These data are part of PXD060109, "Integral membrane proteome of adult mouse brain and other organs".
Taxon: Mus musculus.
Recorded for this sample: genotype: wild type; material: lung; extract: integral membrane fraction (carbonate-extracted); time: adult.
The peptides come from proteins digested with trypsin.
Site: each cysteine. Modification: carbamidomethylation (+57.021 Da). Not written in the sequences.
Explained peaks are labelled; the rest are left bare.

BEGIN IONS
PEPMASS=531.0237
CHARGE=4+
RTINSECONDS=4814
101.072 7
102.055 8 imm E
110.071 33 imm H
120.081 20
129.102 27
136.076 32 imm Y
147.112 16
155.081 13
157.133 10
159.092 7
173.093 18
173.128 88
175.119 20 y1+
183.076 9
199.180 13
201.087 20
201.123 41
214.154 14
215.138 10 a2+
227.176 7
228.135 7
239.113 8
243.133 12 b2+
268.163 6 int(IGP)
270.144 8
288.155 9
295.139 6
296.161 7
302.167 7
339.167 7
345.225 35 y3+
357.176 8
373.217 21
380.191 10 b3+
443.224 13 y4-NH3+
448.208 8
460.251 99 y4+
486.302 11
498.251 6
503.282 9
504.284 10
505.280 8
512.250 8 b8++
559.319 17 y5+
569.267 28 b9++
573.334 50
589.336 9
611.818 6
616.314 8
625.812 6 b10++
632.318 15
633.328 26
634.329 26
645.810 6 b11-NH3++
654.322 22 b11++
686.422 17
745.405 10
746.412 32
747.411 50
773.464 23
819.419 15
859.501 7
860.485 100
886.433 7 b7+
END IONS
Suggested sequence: LEHTYELHNIGPGTVN(+0.98)GLR
Confidence in the match: 0.98
Calculated mass: 2120.0651 Da | Backbone bonds with an ion: 11 of 18 | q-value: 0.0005 | Observed mass: 2120.066 Da